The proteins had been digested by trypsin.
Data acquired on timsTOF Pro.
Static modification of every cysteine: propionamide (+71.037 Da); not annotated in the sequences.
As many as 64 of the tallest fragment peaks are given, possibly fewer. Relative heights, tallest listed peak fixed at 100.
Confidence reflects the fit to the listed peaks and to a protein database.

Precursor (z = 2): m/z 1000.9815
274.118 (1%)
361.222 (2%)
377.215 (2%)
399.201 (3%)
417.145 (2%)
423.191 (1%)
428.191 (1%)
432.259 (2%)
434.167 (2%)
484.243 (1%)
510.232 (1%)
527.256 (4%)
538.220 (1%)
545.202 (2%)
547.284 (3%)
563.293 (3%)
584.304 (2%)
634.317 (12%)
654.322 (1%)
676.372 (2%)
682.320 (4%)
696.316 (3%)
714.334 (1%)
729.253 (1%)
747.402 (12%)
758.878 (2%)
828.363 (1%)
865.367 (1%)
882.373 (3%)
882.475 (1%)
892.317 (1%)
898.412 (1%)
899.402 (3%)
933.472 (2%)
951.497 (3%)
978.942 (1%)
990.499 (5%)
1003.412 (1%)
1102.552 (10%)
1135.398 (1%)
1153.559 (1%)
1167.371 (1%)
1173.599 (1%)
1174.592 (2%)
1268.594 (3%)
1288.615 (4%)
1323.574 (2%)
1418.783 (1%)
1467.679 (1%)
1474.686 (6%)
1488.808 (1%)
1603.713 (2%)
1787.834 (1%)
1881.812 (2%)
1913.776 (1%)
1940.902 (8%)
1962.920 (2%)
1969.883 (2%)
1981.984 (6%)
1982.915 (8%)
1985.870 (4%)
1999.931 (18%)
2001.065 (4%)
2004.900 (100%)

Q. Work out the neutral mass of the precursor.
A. 1999.948 Da [(m/z − 1.00728) × 2].

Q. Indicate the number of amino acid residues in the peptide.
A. The peptide has 17 residues.

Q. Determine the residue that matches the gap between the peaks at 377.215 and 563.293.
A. Delta = 186.078; match: tryptophan (W) (residue mass 186.079).

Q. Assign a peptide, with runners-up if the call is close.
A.
#1 VNNAQWDAPEEALWTTR (prob. 0.99)

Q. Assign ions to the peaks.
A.
747.402 → y6
1102.552 → y9
1474.686 → y12
1288.615 → y11
527.256 → b5
399.201 → b4
899.402 → b8
563.293 → y4
696.316 → b6-NH3
882.373 → b8-NH3
676.372 → y5
377.215 → y3
510.232 → b5-NH3
1173.599 → y10
1787.834 → y15
428.191 → internal NNAQ
828.363 → b7

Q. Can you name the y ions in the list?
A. y3, y4, y5, y6, y9, y10, y11, y12 and y15.